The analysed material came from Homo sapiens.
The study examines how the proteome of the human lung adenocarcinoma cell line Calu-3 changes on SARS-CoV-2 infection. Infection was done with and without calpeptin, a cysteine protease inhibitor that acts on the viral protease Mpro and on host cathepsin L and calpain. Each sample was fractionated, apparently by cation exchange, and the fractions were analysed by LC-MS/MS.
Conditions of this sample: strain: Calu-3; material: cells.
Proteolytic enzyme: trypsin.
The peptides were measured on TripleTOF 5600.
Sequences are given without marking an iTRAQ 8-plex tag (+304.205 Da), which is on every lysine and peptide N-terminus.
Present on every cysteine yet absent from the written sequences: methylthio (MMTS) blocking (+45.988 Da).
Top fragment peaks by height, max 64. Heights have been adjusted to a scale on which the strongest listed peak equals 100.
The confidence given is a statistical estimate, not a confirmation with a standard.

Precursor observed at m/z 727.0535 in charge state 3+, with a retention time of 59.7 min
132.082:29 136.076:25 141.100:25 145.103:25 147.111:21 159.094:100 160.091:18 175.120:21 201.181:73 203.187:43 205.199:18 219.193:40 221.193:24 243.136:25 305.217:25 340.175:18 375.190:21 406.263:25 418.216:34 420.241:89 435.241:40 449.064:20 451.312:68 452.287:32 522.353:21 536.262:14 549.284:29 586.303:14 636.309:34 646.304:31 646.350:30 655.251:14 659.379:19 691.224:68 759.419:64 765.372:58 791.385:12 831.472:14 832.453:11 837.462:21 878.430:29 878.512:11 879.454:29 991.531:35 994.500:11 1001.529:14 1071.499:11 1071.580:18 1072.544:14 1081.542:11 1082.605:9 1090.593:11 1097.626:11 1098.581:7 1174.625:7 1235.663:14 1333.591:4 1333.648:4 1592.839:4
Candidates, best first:
* DPELWGSVLLESNPYR (99%)
Modifications: only the fixed ones
Precursor error: +5.6 ppm
Backbone bonds with an ion: 9 of 15
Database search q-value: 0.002
Protein match: Clathrin heavy chain 1 (CLTC, Q00610)
Residues: 952-967
Organism: Homo sapiens
Order taken from the database: P2-L4, W5-S7, L10-E11, P14-Y15
Peak annotations: y1 175.12; y3 435.24; y4 549.28; y5 636.31; y7 878.43; y8 991.53; y9 1090.59; b1 420.24; b4 759.42; y3-NH3 418.22; imm. Y 136.08; imm. W 159.09